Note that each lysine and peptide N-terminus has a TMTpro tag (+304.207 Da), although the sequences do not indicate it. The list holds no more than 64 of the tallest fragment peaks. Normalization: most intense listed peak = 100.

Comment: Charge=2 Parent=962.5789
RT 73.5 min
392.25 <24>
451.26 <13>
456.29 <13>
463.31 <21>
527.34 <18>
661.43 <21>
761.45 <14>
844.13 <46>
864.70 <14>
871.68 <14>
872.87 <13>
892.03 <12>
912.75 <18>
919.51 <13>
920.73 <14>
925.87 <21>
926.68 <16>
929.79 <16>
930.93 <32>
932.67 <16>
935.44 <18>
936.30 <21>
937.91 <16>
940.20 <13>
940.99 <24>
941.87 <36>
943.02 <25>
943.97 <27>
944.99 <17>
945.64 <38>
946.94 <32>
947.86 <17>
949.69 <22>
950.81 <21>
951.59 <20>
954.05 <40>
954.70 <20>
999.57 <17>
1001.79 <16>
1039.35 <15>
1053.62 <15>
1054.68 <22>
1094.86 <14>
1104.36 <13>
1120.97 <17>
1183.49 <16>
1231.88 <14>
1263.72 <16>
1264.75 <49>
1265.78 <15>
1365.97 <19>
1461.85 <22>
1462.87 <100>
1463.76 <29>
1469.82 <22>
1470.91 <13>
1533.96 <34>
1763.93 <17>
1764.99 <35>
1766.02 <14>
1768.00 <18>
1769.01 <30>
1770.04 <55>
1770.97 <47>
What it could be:
1. SAPTPIQALTLAPAIR (favoured, 70%)
Measured neutral mass: 1923.143 Da
Explained peaks: 392.25 b1 | 456.29 y4 | 463.31 b2 | 527.34 y5 | 661.43 b4 | 871.68 b6 | 954.05 precursor-H2O++ | 999.57 b7 | 1053.62 y10 | 1263.72 y12 | 1461.85 y14

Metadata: This one is from Homo sapiens. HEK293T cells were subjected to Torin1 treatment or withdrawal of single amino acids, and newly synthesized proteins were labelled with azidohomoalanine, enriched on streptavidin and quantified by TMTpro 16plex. The sample: strain: HEK293T; material: cultured cells; extract: AHA-labelled newly synthesized proteins, streptavidin enrichment. The proteins underwent trypsin digestion. The mass spectrometer used was Orbitrap Fusion Lumos, with CID as the fragmentation method. Fragments were measured at unit resolution, so match them within 0.5 m/z.